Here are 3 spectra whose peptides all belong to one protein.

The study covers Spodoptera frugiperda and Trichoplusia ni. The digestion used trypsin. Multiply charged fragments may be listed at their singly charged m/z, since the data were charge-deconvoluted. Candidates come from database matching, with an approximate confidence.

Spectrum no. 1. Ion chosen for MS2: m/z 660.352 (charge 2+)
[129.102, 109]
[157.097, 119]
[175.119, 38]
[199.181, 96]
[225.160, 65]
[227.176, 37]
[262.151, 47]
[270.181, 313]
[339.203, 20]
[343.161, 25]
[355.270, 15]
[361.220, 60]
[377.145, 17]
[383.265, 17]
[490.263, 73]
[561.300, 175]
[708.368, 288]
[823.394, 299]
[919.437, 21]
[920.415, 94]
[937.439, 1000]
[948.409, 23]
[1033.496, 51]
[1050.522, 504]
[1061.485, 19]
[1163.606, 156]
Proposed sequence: GVLLNDFAEVSR, probability 0.99
Matched peaks:
m/z 129.102: a2
m/z 157.097: b2
m/z 175.119: y1
m/z 199.181: LL-28 internal
m/z 227.176: LL internal
m/z 262.151: y2
m/z 270.181: b3
m/z 343.161: LND internal
m/z 355.270: a4
m/z 361.220: y3
m/z 377.145: NDF internal
m/z 383.265: b4
m/z 490.263: y4
m/z 561.300: y5
m/z 708.368: y6
m/z 823.394: y7
m/z 920.415: y8-17
m/z 937.439: y8
m/z 1033.496: y9-17
m/z 1050.522: y9
m/z 1163.606: y10

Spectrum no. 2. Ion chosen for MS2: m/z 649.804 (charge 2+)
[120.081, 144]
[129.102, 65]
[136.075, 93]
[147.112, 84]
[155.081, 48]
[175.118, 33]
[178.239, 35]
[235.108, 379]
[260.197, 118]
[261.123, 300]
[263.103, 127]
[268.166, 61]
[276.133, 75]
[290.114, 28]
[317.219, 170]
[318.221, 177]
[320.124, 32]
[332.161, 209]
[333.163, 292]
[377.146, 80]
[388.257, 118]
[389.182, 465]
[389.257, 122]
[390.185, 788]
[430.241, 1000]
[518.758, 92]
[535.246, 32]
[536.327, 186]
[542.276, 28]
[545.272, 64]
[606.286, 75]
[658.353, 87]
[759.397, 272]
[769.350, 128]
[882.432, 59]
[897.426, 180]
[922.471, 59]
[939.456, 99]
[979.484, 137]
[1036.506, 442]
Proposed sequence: DFGGYTLDPGTR, probability 0.99
Matched peaks:
m/z 120.081: imm(F)
m/z 136.075: imm(Y)
m/z 155.081: PG internal
m/z 175.118: y1
m/z 235.108: a2
m/z 263.103: b2
m/z 320.124: b3
m/z 377.146: b4
m/z 430.241: y4
m/z 518.758: y10(2+)
m/z 545.272: y5
m/z 658.353: y6
m/z 759.397: y7
m/z 922.471: y8
m/z 979.484: y9
m/z 1036.506: y10

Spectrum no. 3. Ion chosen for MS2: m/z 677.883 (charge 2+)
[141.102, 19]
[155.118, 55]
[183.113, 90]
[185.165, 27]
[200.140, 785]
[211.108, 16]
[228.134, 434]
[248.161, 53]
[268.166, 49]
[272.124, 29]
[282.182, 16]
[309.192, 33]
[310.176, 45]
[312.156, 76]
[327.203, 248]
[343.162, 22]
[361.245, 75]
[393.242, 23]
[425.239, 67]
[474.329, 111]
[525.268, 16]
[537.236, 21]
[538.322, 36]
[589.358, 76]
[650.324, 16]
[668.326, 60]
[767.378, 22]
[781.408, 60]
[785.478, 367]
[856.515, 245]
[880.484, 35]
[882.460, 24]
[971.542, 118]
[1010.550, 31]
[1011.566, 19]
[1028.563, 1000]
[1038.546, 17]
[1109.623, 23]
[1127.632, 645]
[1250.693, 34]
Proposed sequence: NLVGDAPVDLLTK, probability 0.99
Matched peaks:
m/z 200.140: a2
m/z 211.108: b2-17
m/z 228.134: b2
m/z 248.161: y2
m/z 268.166: APV internal
m/z 272.124: VGD internal
m/z 309.192: b3-18
m/z 310.176: b3-17
m/z 312.156: PVD internal
m/z 327.203: b3
m/z 343.162: VGDA internal
m/z 361.245: y3
m/z 393.242: y7(2+)
m/z 425.239: PVDL internal
m/z 474.329: y4
m/z 538.322: PVDLL internal
m/z 589.358: y5
m/z 785.478: y7
m/z 856.515: y8
m/z 971.542: y9
m/z 1010.550: y10-18
m/z 1028.563: y10
m/z 1109.623: y11-18
m/z 1127.632: y11

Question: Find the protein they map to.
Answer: F-actin monooxygenase (LOC113503945, A0A7E5WP12, Trichoplusia ni).